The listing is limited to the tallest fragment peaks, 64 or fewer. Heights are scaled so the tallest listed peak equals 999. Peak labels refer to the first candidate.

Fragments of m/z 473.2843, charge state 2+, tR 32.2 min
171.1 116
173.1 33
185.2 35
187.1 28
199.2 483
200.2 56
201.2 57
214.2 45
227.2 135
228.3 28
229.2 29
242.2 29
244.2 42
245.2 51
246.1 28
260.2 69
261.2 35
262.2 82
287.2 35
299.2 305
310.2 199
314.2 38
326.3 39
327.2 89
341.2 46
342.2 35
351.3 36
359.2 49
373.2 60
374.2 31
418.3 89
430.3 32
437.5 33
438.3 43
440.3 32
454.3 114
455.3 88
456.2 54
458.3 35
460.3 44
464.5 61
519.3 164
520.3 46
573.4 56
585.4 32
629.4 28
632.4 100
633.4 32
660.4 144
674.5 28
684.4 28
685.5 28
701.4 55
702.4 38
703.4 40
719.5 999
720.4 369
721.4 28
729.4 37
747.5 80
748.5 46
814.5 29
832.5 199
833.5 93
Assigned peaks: [(719.5, "y7+"), (199.2, "a2+"), (720.4, "y7+ 13C"), (832.5, "y8+"), (519.3, "y5+"), (227.2, "b2+"), (632.4, "y6+"), (833.5, "y8+ 13C"), (418.3, "y4+"), (262.2, "y2+"), (701.4, "y7-H2O+"), (245.2, "y2-NH3+"), (520.3, "y5+ 13C"), (244.2, "y2-H2O+"), (314.2, "b3+"), (633.4, "y6+ 13C"), (585.4, "b6+"), (814.5, "y8-H2O+"), (684.4, "b7+")]
Rank 1: LLSLTGVDK
How sure: 99%
PTMs: none | Share of listed intensity explained: 54% | Bond coverage: 7 of 8 | Observed mass: 944.554 Da | Order not shown by the fragments: D8-K9

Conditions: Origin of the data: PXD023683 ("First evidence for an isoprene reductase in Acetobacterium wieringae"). Conditions of this sample: organism: enrichment culture (Acetobacterium wieringae and Comamonas sp.); material: cells; medium: H2/bicarbonate minimal medium; treatment: no isoprene; time: 10 days. Enzymatic digestion was performed using trypsin. Tandem mass spectra were obtained on Orbitrap Fusion Lumos by means of HCD fragmentation. Fragment m/z values are accurate only to about 0.5.